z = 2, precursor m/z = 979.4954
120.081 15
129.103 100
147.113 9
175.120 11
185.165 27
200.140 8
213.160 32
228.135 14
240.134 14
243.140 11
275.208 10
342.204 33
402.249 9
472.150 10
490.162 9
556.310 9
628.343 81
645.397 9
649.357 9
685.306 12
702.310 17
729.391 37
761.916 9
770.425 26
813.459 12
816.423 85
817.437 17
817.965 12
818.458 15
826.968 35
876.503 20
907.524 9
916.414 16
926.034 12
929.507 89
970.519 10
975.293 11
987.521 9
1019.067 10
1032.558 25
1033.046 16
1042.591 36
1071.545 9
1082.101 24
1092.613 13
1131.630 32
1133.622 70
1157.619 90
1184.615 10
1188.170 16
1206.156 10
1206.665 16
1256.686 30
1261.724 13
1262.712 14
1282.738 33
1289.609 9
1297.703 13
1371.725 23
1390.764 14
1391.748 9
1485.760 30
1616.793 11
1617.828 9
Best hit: VLEMNDVDILSTPELNR
Assignment confidence: 0.90
Calculated mass: 1956.9826 Da
Mass error: -3.3 ppm
Intensity explained: 47%
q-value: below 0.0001
Protein: Ribonuclease P protein component 3 (rnp3, P60781)
Residues: 97-113
Stretches of unproven order: V1-L2, P13-E14, L15-N16
Labelled peaks:
120.081 15 ?
129.103 100 ?
147.113 9 ?
175.120 11 y1
185.165 27 a2
200.140 8 int(LN-CO)
213.160 32 b2
228.135 14 int(LN)
240.134 14 ?
243.140 11 ?
275.208 10 ?
342.204 33 b3
402.249 9 y3
472.150 10 ?
490.162 9 int(EMND)
556.310 9 ?
628.343 81 y5
645.397 9 ?
649.357 9 ?
685.306 12 ?
702.310 17 b6
729.391 37 y6
761.916 9 ?
770.425 26 ?
813.459 12 ?
816.423 85 y7
817.437 17 ?
817.965 12 ?
818.458 15 ?
826.968 35 ?
876.503 20 ?
907.524 9 ?
916.414 16 b8
926.034 12 ?
929.507 89 y8
970.519 10 ?
975.293 11 ?
987.521 9 ?
1019.067 10 ?
1032.558 25 ?
1033.046 16 ?
1042.591 36 y9
1071.545 9 ?
1082.101 24 ?
1092.613 13 ?
1131.630 32 ?
1133.622 70 ?
1157.619 90 y10
1184.615 10 ?
1188.170 16 ?
1206.156 10 ?
1206.665 16 ?
1256.686 30 y11
1261.724 13 ?
1262.712 14 ?
1282.738 33 ?
1289.609 9 ?
1297.703 13 ?
1371.725 23 y12
1390.764 14 ?
1391.748 9 ?
1485.760 30 y13
1616.793 11 y14
1617.828 9 ?

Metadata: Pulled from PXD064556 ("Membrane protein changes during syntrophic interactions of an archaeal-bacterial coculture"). The study covers Nitratidesulfovibrio vulgaris str. Hildenborough and Methanococcus maripaludis S2. Sample conditions: treatment: monoculture; material: whole cells; medium: CCMA medium, anaerobic, 37 °C; time: stationary phase. Proteolytic enzyme: trypsin. For these measurements the instrument was Orbitrap Exploris 480 and fragmentation was done by HCD.